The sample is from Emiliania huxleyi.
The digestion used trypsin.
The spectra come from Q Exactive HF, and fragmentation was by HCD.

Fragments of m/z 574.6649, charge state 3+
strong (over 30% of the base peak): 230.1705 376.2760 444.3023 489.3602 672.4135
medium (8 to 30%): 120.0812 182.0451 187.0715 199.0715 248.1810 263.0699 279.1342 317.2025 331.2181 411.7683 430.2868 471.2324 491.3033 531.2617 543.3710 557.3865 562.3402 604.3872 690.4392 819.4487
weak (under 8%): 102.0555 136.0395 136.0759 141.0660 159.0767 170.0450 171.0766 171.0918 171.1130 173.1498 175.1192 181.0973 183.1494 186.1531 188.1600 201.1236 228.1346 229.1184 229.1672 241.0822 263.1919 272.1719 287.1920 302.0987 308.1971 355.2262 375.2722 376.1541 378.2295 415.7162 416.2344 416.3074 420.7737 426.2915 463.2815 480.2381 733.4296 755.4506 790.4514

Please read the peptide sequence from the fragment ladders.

The neutral mass calculated from the precursor m/z 574.6649 and charge 3+ is 1720.973 Da.

y-ion series, C-terminus onward, starting at 19.018 (water plus a proton):
y1 376.2760: +357.2582 = K(+229.16)
y2 489.3602: +113.0842 = L/I
y3 604.3872: +115.0270 = D
y4 733.4296: +129.0424 = E
y5 790.4514: +57.0218 = G
From the final y ion to the whole peptide (MH+): 931.53 = a stretch that the mass alone does not identify

From a start of one proton (1.007), the b ions read from the N-terminal end:
b1 331.2181: +330.2108 = T with the terminal +229.16
b2 444.3023: +113.0842 = L/I
b3 557.3865: +113.0842 = L/I
b4 672.4135: +115.0270 = D
b5 819.4487: +147.0352 = M(+15.99)

From b 819.4487, y 790.4514 and the neutral mass: 113.09 = L/I

The matched peptide reads [+229.1629]-TILDM[+15.9949]LGEDLK[+229.1629] and has a calculated mass of 1720.969 Da. The mass differences alone cannot distinguish L from I.

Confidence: 99%
Fragment matches: [(376.28, "y1+"), (489.36, "y2+"), (604.39, "y3+"), (733.43, "y4+"), (790.45, "y5+"), (331.22, "b1+"), (444.30, "b2+"), (557.39, "b3+"), (672.41, "b4+"), (819.45, "b5+"), (426.29, "b2-H2O+"), (755.45, "b5-CH4SO+"), (416.31, "a2+"), (159.08, "GE-CO internal"), (171.11, "LG internal"), (187.07, "GE internal"), (201.12, "LD-CO internal"), (229.12, "LD internal"), (263.07, "DM[+15.9949] internal"), (302.10, "GED internal"), (376.15, "LDM[+15.9949] internal"), (102.06, "immonium E"), (230.17, "cleaved tag")]